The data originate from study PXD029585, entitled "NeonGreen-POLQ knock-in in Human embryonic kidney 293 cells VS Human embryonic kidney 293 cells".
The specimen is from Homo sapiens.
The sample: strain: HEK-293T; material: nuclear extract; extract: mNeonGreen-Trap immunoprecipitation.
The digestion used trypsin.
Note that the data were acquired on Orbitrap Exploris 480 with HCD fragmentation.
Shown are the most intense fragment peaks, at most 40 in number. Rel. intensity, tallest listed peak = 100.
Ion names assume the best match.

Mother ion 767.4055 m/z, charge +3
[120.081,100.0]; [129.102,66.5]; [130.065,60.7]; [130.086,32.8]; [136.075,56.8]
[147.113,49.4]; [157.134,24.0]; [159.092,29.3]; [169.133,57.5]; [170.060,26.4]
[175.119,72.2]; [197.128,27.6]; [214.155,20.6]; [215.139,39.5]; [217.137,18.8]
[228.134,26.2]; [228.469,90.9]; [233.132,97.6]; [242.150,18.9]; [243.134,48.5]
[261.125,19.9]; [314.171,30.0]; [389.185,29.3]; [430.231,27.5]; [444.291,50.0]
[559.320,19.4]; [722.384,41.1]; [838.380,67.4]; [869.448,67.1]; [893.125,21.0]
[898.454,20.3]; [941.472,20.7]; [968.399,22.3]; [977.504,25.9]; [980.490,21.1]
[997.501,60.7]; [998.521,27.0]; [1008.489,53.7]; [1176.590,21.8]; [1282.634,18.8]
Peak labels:
* 175.119 = y1
* 444.291 = y4
* 559.320 = y5
* 722.384 = y6
* 869.448 = y7
* 997.501 = y8
* 243.134 = b2
* 314.171 = b3
* 980.490 = y8-NH3
* 215.139 = a2
* 120.081 = imm. F
* 136.075 = imm. Y
Leading candidate: IEAINKEGTFTVQFYDGVIR
Estimated probability: 90%
Modifications: none; Chemical formula: C105H162N26O32; Monoisotopic mass: 2299.1848 Da; Mass error: +4.3 ppm; Explained intensity: 37%